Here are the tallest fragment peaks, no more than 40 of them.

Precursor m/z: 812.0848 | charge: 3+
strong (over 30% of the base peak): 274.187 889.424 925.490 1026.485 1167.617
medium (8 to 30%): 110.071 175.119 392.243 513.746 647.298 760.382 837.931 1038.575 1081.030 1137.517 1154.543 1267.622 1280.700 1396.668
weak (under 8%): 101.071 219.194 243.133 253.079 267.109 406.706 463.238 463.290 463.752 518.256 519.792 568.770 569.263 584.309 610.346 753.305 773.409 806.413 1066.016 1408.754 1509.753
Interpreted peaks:
ion	m/z
y1 +R	175.119
y2 +V	274.187
y4 +ED	518.256
y5 +E	647.298
y6 +L	760.382
y7 +E	889.424
y8 +H	1026.485
y8++	513.746
y9 +Q	1154.543
y10 +I	1267.622
y11 +E	1396.668
y12 +I	1509.753
b1 +[iTRAQ8plex]-S	392.243
b3 +AF	610.346
b6 +SDL	925.490
b7 +I	1038.575
b8 +E	1167.617
b9 +I	1280.700
b10 +Q	1408.754
b11++ +H	773.409
b12++ +E	837.931
b16++	1081.030
y9-NH3	1137.517
y9-H2O++	568.770
y9-NH3++	569.263
parent-NH3+++	806.413
IE internal	243.133
HE internal	267.109
Q immonium	101.071
H immonium	110.071
Peptide call: [iTRAQ8plex]-SAFSDLIEIQHELEEDVR
Match probability: 0.99
Molecular formula: C99[13C]7H168N27[15N]O37
Mass error: -0.2 ppm
Matched intensity: 90%
Cleavages seen: 13 of 17
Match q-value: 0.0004
Species: Phaeodactylum tricornutum
Measured neutral mass: 2433.233 Da

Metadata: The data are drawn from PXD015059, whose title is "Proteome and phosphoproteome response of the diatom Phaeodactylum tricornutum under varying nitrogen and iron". Material from Phaeodactylum tricornutum was analysed. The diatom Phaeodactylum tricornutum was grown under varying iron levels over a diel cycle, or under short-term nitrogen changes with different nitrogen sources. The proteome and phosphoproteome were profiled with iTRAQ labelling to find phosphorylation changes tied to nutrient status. The sample: material: cells. Cleavage enzyme: trypsin. Acquired on LTQ Orbitrap Velos.